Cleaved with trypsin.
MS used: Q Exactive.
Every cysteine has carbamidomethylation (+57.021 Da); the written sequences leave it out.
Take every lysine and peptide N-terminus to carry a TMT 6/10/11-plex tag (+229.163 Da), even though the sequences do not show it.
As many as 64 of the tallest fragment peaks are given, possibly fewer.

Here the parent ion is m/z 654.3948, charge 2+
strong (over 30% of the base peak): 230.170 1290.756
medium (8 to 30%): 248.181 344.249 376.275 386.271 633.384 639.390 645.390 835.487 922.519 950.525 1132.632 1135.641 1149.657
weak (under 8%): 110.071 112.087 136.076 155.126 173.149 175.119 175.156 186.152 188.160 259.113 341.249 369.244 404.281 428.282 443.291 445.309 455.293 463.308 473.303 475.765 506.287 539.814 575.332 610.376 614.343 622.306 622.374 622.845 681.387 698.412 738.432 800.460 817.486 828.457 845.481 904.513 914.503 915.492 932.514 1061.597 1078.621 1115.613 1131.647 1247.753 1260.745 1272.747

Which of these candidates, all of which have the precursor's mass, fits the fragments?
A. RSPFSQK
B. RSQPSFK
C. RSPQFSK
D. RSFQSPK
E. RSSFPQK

Best fit: C
b and y ions matched: 7 for A, 8 for B, 11 for C, 6 for D and 6 for E.

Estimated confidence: high
Peak identities:
376.28	y1 +K
463.31	y2 +S
610.38	y3 +F
738.43	y4 +Q
835.49	y5 +P
922.52	y6 +S
386.27	b1 +R
473.30	b2 +S
698.41	b4 +PQ
845.48	b5 +F
932.51	b6 +S
904.51	y6-18
455.29	b2-18
681.39	b4-17
828.46	b5-17
914.50	b6-18
915.49	b6-17
445.31	a2
817.49	a5
645.39	p-18(2+)
112.09	immonium R-17
230.17	cleaved tag